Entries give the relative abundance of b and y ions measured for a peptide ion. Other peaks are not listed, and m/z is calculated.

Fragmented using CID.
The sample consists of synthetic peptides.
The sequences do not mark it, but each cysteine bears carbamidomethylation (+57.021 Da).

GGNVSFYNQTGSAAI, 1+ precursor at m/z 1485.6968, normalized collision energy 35
1354.602:100 "b14"
1283.565:74 "b13"
1212.528:25 "b12"
1068.474:24 "b10"
924.442:19 "y9"
967.427:19 "b9"
761.379:15 "y8"
1158.543:14 "y11"
1125.496:12 "b11"
1071.510:10 "y10"
647.336:4 "y7"
1257.611:4 "y12"
725.325:3 "b7"
839.368:3 "b8"
1371.654:2 "y13"

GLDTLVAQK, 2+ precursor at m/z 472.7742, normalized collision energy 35
774.436:100 "y7"
445.277:68 "y4"
346.208:48 "y3"
500.271:39 "b5"
599.340:39 "b6"
659.409:34 "y6"
558.361:23 "y5"
798.436:23 "b8"
171.113:20 "b2"
387.187:20 "b4"
286.140:18 "b3"
670.377:14 "b7"
387.721:11 "y7^2+"
147.113:7 "y1"
275.171:7 "y2"

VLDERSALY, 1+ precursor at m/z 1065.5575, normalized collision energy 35
738.378:100 "y6"
609.336:14 "y5"
884.484:10 "b8"
613.330:4 "b5"
853.405:4 "y7"
771.400:3 "b7"
700.362:1 "b6"

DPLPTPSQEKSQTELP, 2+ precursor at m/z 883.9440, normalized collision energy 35
826.412:100 "b15^2+"
769.870:19 "b14^2+"
721.362:16 "y13^2+"
524.271:8 "b5"
777.904:6 "y14^2+"
654.825:5 "b12^2+"
965.457:5 "b9"
1243.616:5 "y11"
1441.717:5 "y13"
836.415:4 "b8"
1093.552:4 "b10"
1538.733:4 "b14"
326.171:3 "b3"
622.312:2 "y11^2+"
705.349:2 "b13^2+"
708.356:2 "b7"
1308.643:2 "b12"
802.430:1 "y7"

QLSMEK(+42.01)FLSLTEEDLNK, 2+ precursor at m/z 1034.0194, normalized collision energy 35
1048.516:100 "y9"
848.400:55 "y7"
1161.600:54 "y10"
1308.668:52 "y11"
961.484:38 "y8"
1019.523:29 "b8"
1478.774:29 "y12"
747.352:26 "y6"
618.309:18 "y5"
906.439:18 "b7"
1825.889:17 "y15"
589.265:13 "b5"
1219.639:12 "b10"
1607.816:12 "y13"
759.371:10 "b6"
1320.687:9 "b11"
489.267:8 "y4"
374.240:6 "y3"
913.448:6 "y15^2+"
1738.857:6 "y14"
1106.555:5 "b9"
1806.883:5 "b15"
739.891:4 "y12^2+"
960.967:4 "b16^2+"
969.990:4 "y16^2+"
1578.772:4 "b13"
660.847:2 "b11^2+"
804.412:2 "y13^2+"
869.932:2 "y14^2+"
1449.729:2 "b12"
1693.799:2 "b14"
847.403:1 "b14^2+"
1920.926:1 "b16"